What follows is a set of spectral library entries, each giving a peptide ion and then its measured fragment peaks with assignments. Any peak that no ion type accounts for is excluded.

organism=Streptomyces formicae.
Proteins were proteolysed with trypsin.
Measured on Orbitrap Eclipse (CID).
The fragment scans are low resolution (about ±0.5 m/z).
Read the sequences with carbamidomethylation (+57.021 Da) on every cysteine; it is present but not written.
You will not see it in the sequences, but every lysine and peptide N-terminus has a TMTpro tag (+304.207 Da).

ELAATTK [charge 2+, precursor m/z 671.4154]
406.2 4 a1
434.3 54 b1
451.2 30 y1
452.2 6 y1+i
519.3 6 a2
547.3 40 b2
548.2 4 b2+i
552.3 26 y2
618.4 59 b3
619.3 8 b3+i
653.4 82 y3
662.4 100 precursor-H2O(2+)
689.4 30 b4
724.4 57 y4
725.4 9 y4+i
790.5 24 b5
791.6 4 b5+i
795.4 50 y5
796.4 10 y5+i
891.4 18 b6
892.4 6 b6+i
908.6 58 y6
909.7 10 y6+i
Confidence: firm

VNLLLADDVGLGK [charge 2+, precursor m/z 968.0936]
404.3 38 b1
451.3 82 y1
508.4 71 y2
509.3 29 y2+i
518.4 31 b2
603.4 19 a3 or y3-H2O
621.4 55 y3
631.5 59 b3
632.5 31 b3+i
678.5 88 y4
679.5 47 y4+i
744.6 100 b4
777.5 88 y5
857.6 85 b5
892.5 73 y6
928.7 64 b6
929.6 45 b6+i
1007.6 48 y7
1043.7 69 b7
1078.6 79 y8
1141.6 21 b8-NH3
1158.7 79 b8
1191.7 66 y9
1257.7 46 b9
1304.8 32 y10
1314.7 18 b10
1427.9 33 b11
Confidence: firm

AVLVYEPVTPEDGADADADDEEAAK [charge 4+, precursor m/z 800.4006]
451.5 34 y1
522.4 100 y2
523.4 25 y2+i
588.4 49 b3
593.2 34 y3
791.4 32 y13(2+)
961.9 48 y16(2+)
979.5 85 b6
1012.4 18 y17(2+)
1110.5 30 y19(2+)
1276.8 33 b9
Confidence: firm

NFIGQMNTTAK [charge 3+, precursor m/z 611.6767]
410.7 9 y5-H2O(2+)
432.6 9 b5(2+)
451.3 100 y1
476.2 9 y6-H2O(2+)
498.3 11 b6(2+)
522.4 68 y2
523.3 11 y2+i
555.3 16 b7(2+)
566.2 5 b2
596.8 18 b8-H2O(2+)
623.4 31 y3
624.3 7 y3+i
647.3 66 b9-H2O(2+)
656.3 14 b9(2+)
679.3 11 b3
682.8 80 b10-H2O(2+)
691.8 23 b10(2+)
706.4 3 y4-H2O
724.3 4 y4
838.5 8 y5
864.4 25 b5
865.6 6 b5+i
995.5 21 b6
996.5 6 b6+i
1109.5 12 b7
1110.5 4 b7+i
Confidence: firm

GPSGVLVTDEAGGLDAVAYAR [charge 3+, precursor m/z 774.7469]
246.2 12 y2
408.3 7 b6(2+)
409.2 46 y3
410.2 11 y3+i
480.3 74 y4
481.3 21 y4+i
579.3 25 y5
580.4 7 y5+i
630.4 18 b10(2+)
650.4 16 y6
665.9 40 b11(2+)
702.4 17 b5
722.8 51 b13(2+)
765.5 34 y7
815.6 17 b6
872.4 26 b16(2+)
878.4 11 y8
912.9 8 b17-H2O(2+)
914.6 49 b7
915.6 28 b7+i
922.5 100 b17(2+)
935.6 32 y9
936.6 24 y9+i
958.0 90 b18(2+)
992.5 37 y10
1015.6 10 b8
1039.0 47 b19(2+)
1046.5 8 y11-NH3
1063.6 11 y11
1074.5 8 b20(2+)
Confidence: firm